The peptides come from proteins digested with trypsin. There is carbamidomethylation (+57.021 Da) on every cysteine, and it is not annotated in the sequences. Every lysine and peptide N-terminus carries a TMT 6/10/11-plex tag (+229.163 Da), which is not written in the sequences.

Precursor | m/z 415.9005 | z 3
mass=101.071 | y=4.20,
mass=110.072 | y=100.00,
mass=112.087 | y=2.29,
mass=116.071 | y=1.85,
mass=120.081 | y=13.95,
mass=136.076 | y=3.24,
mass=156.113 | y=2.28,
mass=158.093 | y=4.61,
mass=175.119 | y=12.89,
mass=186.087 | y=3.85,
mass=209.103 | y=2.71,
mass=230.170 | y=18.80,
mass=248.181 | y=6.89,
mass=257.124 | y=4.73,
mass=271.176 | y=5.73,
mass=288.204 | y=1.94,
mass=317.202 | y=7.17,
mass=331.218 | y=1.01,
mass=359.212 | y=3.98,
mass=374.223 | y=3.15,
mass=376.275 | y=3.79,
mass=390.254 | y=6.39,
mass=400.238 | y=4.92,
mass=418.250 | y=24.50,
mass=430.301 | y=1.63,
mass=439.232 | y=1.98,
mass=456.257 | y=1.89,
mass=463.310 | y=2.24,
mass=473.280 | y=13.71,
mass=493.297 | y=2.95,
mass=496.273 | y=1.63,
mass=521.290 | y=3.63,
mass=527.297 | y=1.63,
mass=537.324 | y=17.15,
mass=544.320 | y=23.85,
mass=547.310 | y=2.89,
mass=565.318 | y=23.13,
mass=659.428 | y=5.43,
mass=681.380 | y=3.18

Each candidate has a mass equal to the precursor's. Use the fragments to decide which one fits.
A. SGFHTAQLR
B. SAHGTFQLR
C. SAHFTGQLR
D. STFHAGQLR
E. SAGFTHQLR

The answer is D, STFHAGQLR.

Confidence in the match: very high, 99%
Peak assignments:
| m/z | ion |
|---|---|
| 101.071 | imm. Q |
| 110.072 | imm. H |
| 112.087 | imm. R-NH3 |
| 120.081 | imm. F |
| 158.093 | y1-NH3 |
| 175.119 | y1 |
| 186.087 | int. GQ |
| 209.103 | int. HA |
| 230.170 | whole tag |
| 257.124 | int. AGQ |
| 271.176 | y2-NH3 |
| 288.204 | y2 |
| 317.202 | b1 |
| 390.254 | a2 |
| 400.238 | b2-H2O |
| 418.250 | b2 |
| 456.257 | y4-NH3 |
| 473.280 | y4 |
| 527.297 | y5-NH3 |
| 537.324 | a3 |
| 544.320 | y5 |
| 547.310 | b3-H2O |
| 565.318 | b3 |
| 681.380 | y6 |